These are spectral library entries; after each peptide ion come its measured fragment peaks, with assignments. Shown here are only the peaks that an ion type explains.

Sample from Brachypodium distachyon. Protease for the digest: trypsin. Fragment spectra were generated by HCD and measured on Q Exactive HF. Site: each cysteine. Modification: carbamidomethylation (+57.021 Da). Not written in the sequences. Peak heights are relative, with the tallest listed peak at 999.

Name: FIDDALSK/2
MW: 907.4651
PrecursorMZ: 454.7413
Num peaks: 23
120.081 999 imm. F
129.103 128 y(1)-H2O+
130.087 39 y(1)-NH3+
147.113 83 y(1)+
157.134 17 int AL-CO
185.129 12 int AL
201.123 23 y(4)-NH3++
216.135 38 y(2)-H2O+
231.062 28 int DD
233.165 548 a(2)+
234.145 198 y(2)+
261.162 37 b(2)+
302.098 197 int DDA
344.147 11 int IDD
347.228 46 y(3)+
387.188 18 int DALS
415.182 67 int IDDA
418.268 89 y(4)+
533.294 65 y(5)+
630.308 15 y(6)-H2O+
631.300 11 y(6)-NH3+
648.321 364 y(6)+
761.405 82 y(7)+
Match probability: 0.99

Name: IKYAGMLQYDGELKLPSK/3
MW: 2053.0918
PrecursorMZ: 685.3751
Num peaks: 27
129.102 999 y(1)-H2O+
130.087 56 y(1)-NH3+
136.076 198 imm. Y
147.113 114 y(1)+
216.134 25 y(2)-H2O+
234.145 56 y(2)+
242.186 116 b(2)+
260.106 26 int AGM
292.130 75 int YAG
302.150 25 int GML
313.187 31 y(3)-H2O+
331.197 264 y(3)+
373.189 41 int MLQ
405.251 41 b(3)+
423.170 45 int YAGM
436.263 28 y(8)++
444.282 86 y(4)+
572.375 45 y(5)+
664.341 53 b(6)+
777.423 28 b(7)+
825.425 29 y(15)++
871.527 56 y(8)+
905.474 26 b(8)+
906.960 49 y(16)++
986.546 76 y(9)+
1149.619 66 y(10)+
1277.661 29 y(11)+
Match probability: 0.99

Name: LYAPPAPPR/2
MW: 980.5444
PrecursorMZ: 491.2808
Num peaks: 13
112.087 112 imm. R-NH3
136.076 875 imm. Y
158.092 188 y(1)-NH3+
175.119 810 y(1)+
249.159 678 a(2)+
269.161 294 y(5)++
272.172 440 y(2)+
277.154 481 b(2)+
317.687 999 y(6)++
369.224 173 y(3)+
537.315 892 y(5)+
634.367 600 y(6)+
705.404 408 y(7)+
Match probability: 0.99

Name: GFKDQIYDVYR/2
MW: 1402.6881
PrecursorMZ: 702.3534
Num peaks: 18
120.081 553 imm. F
136.076 427 imm. Y
175.119 715 y(1)+
177.102 468 a(2)+
205.097 89 b(2)+
338.183 164 y(2)+
430.207 93 b(4)-H2O+
437.251 542 y(3)+
448.219 259 b(4)+
552.282 249 y(4)+
576.281 128 b(5)+
600.309 252 y(9)++
715.342 677 y(5)+
828.428 375 y(6)+
939.453 218 y(7)-NH3+
956.481 450 y(7)+
1071.514 999 y(8)+
1199.590 132 y(9)+
Match probability: 0.99